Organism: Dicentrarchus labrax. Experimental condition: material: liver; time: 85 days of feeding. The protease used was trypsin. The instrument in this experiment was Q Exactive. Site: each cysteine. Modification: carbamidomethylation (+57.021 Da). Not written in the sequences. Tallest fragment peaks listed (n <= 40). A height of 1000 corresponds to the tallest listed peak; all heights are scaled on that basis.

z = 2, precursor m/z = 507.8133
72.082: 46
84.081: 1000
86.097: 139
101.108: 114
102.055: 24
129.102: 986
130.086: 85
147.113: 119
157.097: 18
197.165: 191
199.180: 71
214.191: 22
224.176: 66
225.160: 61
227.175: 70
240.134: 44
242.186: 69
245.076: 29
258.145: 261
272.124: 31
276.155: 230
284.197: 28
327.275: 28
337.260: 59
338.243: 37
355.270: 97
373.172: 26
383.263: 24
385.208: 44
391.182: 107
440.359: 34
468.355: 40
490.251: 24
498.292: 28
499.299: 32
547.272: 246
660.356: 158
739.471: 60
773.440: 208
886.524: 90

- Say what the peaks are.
  72.082 Imm-V, 84.081 Imm-K-NH3, 86.097 Imm-L/I, 101.108 a1, 102.055 Imm-E, 129.102 y1-H2O, 130.086 y1-NH3, 147.113 y1, 157.097 internal-GV, 199.180 internal-LL-CO, 214.191 a2, 224.176 b2-H2O, 225.160 b2-NH3, 227.175 internal-LL, 242.186 b2, 245.076 internal-DE, 258.145 y2-H2O, 272.124 internal-GVD, 276.155 y2, 284.197 internal-LIG, 327.275 a3, 337.260 b3-H2O, 338.243 b3-NH3, 355.270 b3, 373.172 y3-H2O, 383.263 internal-LIGV, 385.208 internal-IGVD, 391.182 y3, 440.359 a4, 468.355 b4, 490.251 y4, 499.299 p-NH3 2+, 547.272 y5, 660.356 y6, 739.471 b7, 773.440 y7, 886.524 y8

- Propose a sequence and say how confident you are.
  KLLIGVDEK
Estimated probability: 0.99
Other possibilities: none

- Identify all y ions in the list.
  y1, y2, y3, y4, y5, y6, y7 and y8.

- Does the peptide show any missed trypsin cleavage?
  Number missed: 1, directly after K1.

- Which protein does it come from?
  ATP-citrate synthase (A0A8C4HXR0), residues 151 to 159; number of other genes with the same peptide: 4.

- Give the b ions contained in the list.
  b2, b3, b4 and b7.